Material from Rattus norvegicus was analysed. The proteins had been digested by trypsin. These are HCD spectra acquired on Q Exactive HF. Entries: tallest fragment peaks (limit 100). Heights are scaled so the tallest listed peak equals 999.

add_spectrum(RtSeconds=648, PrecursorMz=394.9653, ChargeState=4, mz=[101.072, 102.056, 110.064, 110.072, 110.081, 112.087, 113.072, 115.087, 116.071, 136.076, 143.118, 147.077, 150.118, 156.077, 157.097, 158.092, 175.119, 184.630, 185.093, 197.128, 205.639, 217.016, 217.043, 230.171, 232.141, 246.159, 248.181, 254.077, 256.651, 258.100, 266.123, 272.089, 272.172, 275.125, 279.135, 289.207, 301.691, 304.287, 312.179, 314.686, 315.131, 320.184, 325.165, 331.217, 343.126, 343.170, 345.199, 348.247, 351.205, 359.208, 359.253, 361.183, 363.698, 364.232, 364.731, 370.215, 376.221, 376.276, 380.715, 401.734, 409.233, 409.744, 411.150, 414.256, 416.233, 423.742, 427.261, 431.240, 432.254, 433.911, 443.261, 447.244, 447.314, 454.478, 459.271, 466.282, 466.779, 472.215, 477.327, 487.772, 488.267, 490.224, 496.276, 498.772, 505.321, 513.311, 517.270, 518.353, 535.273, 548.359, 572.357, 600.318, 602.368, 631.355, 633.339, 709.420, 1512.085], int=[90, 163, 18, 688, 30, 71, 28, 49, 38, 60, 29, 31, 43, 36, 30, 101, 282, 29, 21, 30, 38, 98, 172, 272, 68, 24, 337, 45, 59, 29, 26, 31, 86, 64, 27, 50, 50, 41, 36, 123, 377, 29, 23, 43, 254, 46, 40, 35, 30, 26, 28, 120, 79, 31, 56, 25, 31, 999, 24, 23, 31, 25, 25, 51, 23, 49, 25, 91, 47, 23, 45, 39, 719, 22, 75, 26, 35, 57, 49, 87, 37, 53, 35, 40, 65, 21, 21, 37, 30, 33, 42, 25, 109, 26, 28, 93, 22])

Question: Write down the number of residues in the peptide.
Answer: 11 amino acid residues.

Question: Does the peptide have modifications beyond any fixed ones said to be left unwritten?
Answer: Yes. What should be reported: a TMT 6/10/11-plex tag on the N-terminus.

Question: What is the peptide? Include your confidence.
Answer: [TMT6plex]-TQLHHQLEEGR (very strong)

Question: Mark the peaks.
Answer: y1 (175.119), y2 (232.141), y3 (361.183), y4 (490.224), b1 (331.217), b2 (459.271), b3 (572.357), b4 (709.420), b5²⁺ (423.742), b6²⁺ (487.772), y1-NH3 (158.092), y3-H2O (343.170), y4-H2O (472.215), b8-NH3²⁺ (600.318), imm. Q (101.072), imm. E (102.056), imm. H (110.072), imm. R-NH3 (112.087), whole tag (230.171)

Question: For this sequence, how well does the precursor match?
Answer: Calculation gives m/z 394.9653, hence an error of 0.0 ppm.

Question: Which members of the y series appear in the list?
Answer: y1, y2, y3 and y4.

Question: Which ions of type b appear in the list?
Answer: b1, b2, b3, b4, b5 and b6.